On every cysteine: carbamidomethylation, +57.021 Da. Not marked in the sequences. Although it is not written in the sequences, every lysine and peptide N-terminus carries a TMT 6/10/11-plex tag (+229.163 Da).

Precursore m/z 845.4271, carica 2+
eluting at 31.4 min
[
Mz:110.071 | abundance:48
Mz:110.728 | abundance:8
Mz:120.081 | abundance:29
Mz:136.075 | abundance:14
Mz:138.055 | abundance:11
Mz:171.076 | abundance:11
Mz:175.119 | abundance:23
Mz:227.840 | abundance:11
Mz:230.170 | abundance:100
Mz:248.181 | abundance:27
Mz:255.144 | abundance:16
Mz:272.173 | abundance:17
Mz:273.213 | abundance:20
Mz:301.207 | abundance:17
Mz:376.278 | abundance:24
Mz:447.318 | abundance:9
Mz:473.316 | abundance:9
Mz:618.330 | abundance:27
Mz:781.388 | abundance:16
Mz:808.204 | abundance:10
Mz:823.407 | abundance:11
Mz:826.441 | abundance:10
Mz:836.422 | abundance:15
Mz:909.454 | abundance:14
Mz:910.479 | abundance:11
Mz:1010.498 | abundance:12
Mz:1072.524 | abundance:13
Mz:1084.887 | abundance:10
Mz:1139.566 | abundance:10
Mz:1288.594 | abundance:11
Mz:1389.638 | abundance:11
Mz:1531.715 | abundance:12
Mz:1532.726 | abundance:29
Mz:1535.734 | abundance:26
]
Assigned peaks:
- immonium F, 120.08
- immonium Y, 136.08
- y(1), 175.12
- tag ion, 230.17
- y(2)-NH3, 255.14
- y(2), 272.17
- a(1), 273.21
- b(1), 301.21
- b(4), 618.33
- b(5), 781.39
- parent-H2O(2+), 836.42
- b(6), 909.45
- b(7), 1010.50
- y(8), 1072.52
- b(8)-H2O, 1139.57
- y(10), 1288.59
- y(11), 1389.64
Suggested sequence: ATSEYQTFFNPR - 99%
PTMs: only the fixed ones; Precursor mass error: +2.1 ppm; Matched intensity: 57%; Backbone bonds with an ion: 8 of 11; From protein: Prothrombin (F2, P00734); Measured neutral mass: 1688.840 Da; Specificity: one end was not made by the enzyme; Order not fixed by the main ion series: S3-E4, F8-N10

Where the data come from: In terms of species, the sample is from Homo sapiens. Conditions of this sample: material: vitreous humor. The protease used was trypsin. Which instrument and fragmentation? Orbitrap Exploris 480 and HCD.